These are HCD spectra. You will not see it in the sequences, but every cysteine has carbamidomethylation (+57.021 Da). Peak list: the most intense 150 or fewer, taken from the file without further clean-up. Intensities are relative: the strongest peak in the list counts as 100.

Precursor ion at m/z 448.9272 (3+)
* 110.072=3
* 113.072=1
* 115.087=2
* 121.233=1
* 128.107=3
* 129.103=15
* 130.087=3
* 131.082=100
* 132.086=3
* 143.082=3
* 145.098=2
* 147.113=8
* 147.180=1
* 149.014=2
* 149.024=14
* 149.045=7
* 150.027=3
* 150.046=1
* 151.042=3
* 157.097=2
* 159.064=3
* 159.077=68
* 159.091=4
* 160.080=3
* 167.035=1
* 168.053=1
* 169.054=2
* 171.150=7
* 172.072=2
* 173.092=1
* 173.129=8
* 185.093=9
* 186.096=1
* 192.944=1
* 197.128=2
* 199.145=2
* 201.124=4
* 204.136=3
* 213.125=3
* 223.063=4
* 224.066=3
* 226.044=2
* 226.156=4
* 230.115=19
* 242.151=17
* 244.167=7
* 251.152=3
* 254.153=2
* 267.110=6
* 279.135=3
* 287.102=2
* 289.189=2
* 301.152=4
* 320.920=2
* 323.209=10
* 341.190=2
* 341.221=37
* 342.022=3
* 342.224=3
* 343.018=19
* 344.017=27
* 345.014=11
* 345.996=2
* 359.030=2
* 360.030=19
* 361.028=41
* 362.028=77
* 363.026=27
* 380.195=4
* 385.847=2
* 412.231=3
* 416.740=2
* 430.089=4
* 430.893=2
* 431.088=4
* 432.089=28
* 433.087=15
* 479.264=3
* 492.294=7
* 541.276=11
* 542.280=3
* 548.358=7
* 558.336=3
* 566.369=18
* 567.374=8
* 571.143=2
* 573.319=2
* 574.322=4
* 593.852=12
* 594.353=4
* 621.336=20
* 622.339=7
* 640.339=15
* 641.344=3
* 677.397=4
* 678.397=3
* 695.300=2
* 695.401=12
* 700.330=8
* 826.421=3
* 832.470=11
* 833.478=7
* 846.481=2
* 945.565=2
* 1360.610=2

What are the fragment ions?
mz,ion
147.11,y1 +K
244.17,y2 +P
341.22,y3 +P
566.37,y5 +PK
832.47,y7 +HE
416.74,y7^2
945.57,y8 +I
558.34,y10^2 +AV
593.85,y11^2 +A
159.08,b2 +SA
230.12,b3 +A
301.15,b4 +A
129.10,y1-18
130.09,y1-17
226.16,y2-18
323.21,y3-18
677.40,y6-18
131.08,a2
242.15,internal AAV
380.20,internal IHE
479.26,internal VIHE
110.07,imm. H
132.09,a2 M+1
160.08,b2 M+1
342.22,y3 M+1
567.37,y5 M+1
594.35,y11^2 M+1
833.48,y7 M+1

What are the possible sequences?
#1 SAAAVIHEPKPPK (99%)